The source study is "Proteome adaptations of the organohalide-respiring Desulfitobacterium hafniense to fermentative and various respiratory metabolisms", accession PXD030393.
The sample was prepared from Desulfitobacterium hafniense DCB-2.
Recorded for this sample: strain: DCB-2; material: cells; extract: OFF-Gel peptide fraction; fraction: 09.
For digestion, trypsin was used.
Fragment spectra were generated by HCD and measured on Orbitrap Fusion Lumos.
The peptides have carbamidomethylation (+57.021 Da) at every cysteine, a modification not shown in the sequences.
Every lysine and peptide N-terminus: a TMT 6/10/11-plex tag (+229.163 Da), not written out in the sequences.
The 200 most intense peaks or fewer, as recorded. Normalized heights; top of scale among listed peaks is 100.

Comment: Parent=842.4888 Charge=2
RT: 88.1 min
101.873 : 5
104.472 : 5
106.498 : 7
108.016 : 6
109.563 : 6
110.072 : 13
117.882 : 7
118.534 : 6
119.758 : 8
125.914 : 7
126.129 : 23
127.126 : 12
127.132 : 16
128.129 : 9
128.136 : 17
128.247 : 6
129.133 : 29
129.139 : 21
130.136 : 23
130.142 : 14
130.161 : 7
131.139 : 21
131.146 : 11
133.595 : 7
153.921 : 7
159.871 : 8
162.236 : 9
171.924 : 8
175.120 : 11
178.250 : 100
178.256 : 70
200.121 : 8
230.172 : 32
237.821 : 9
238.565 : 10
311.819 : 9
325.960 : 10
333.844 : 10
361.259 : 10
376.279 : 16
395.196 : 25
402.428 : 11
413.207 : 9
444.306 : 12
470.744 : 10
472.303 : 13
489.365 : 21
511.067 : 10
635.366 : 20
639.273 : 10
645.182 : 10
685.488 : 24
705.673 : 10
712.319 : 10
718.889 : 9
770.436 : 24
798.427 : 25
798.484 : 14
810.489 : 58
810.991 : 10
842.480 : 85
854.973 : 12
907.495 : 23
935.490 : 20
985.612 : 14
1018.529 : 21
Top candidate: LEYYHM(+15.99)LLK, very high
Mass error: +9.4 ppm
Share of listed intensity explained: 48%
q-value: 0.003
Organism: Desulfitobacterium hafniense
Neutral mass: 1682.963 Da
Peak assignments: [(110.072, "imm. H"), (126.129, "reporter"), (127.126, "reporter"), (127.132, "reporter"), (128.129, "reporter"), (128.136, "reporter"), (129.133, "reporter"), (129.139, "reporter"), (130.136, "reporter"), (130.142, "reporter"), (131.139, "reporter"), (131.146, "reporter"), (230.172, "cleaved tag"), (376.279, "y1"), (444.306, "a2"), (472.303, "b2"), (489.365, "y2"), (635.366, "b3"), (685.488, "y4-CH4SO"), (770.436, "a4"), (798.427, "b4"), (810.489, "precursor-CH4SO(2+)"), (810.991, "precursor-CH4SO(2+) iso1"), (907.495, "a5"), (935.490, "b5"), (985.612, "y6-CH4SO"), (1018.529, "b6-CH4SO")]